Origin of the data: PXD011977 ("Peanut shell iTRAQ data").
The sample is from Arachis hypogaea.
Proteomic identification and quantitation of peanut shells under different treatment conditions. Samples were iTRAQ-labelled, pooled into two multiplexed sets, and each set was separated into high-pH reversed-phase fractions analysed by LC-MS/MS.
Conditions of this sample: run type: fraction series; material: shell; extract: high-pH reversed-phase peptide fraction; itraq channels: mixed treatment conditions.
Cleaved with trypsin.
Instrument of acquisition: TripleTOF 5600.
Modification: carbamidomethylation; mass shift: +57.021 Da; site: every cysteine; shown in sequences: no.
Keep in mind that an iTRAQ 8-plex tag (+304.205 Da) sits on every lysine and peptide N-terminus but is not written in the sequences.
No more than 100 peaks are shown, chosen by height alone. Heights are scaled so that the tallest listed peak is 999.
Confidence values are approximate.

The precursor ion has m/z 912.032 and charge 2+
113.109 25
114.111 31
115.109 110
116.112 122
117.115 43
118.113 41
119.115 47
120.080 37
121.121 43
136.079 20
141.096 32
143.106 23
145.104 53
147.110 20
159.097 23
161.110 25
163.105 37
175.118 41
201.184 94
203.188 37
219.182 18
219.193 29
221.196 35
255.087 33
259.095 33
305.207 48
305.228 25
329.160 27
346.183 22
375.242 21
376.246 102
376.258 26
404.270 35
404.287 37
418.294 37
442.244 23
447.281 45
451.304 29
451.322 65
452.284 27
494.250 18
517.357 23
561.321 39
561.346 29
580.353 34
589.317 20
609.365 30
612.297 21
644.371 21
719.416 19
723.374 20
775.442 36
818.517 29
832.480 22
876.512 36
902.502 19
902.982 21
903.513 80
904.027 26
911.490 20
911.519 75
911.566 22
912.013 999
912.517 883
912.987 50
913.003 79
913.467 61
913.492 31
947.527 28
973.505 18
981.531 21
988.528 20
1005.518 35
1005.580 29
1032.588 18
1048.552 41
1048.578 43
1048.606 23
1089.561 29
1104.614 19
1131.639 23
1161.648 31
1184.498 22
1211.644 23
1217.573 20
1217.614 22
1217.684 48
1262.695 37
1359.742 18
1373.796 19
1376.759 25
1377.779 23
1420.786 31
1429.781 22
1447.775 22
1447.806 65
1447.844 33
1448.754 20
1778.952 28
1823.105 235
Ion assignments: 912.013 -> precursor^2, 912.517 -> precursor^2 isotope, 116.112 -> reporter ion, 115.109 -> reporter ion, 376.246 -> b_1, 903.513 -> precursor-NH3^2, 1447.806 -> y_13, 1217.684 -> b_9, 119.115 -> reporter ion, 447.281 -> b_2, 117.115 -> reporter ion, 121.121 -> reporter ion, 1048.578 -> y_9, 175.118 -> y_1, 118.113 -> reporter ion, 561.321 -> b_3, 1262.695 -> y_11, 876.512 -> b_6, 775.442 -> b_5, 114.111 -> reporter ion, 1161.648 -> y_10, 947.527 -> y_8, 329.160 -> y_3-NH3, 113.109 -> reporter ion, 1376.759 -> y_12, 442.244 -> y_4-NH3, 1429.781 -> y_13-H2O, 346.183 -> y_3, 644.371 -> b_4-H2O, 589.317 -> y_5-NH3, 988.528 -> b_7-NH3, 719.416 -> y_6, 1104.614 -> b_8, 1359.742 -> y_12-NH3
Sequence: AANTLTEVLFLGNR, 99%
Molecular formula: C74[13C]7H135N22[15N]O24
Matched intensity: 59%
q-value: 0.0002
Neutral mass: 1822.049 Da
Order not fixed by the main ion series: E7-V8, F10-L11, G12-N13